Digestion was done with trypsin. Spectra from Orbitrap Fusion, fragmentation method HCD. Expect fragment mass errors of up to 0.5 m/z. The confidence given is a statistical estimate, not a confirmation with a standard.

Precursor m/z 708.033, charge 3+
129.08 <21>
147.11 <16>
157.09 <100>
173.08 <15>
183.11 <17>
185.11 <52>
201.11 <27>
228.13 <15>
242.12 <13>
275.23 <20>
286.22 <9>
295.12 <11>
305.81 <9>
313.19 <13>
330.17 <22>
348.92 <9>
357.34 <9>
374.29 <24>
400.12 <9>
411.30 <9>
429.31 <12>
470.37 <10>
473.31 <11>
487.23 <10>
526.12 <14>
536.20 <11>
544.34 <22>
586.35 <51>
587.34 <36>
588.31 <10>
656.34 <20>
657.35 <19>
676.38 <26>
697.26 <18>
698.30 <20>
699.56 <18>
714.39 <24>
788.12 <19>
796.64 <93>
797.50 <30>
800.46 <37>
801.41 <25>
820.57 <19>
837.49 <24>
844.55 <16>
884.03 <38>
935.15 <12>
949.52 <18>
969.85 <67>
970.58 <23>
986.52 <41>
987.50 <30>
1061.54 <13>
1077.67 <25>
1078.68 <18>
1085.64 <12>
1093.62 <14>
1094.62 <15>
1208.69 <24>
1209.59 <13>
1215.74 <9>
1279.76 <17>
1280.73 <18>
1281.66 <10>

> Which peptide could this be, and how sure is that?
ALGDSSPSQAMQEYIAVVKK
Reliability: very strong

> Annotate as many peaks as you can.
147.11: y1, 275.23: y2, 374.29: y3, 473.31: y4, 544.34: y5, 820.57: y7, 949.52: y8, 1077.67: y9, 1208.69: y10, 1279.76: y11, 796.64: y14++, 969.85: y18++, 185.11: b2, 242.12: b3, 129.08: y1-H2O, 697.26: b8-H2O, 157.09: a2, 357.34: b4 or y3-NH3, 1078.68: y9 iso1, 1209.59: y10 iso1

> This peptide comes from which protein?
Acyl-CoA-binding domain-containing protein 6 (ACBD6, Q9BR61), residues 101 to 120.

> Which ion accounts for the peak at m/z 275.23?
m/z 275.23 is labelled y2, which refers to the last 2 residues (KK), charge 1+.

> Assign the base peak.
For m/z 157.09, the assignment is a2: the first 2 residues (AL), charge 1+, minus CO.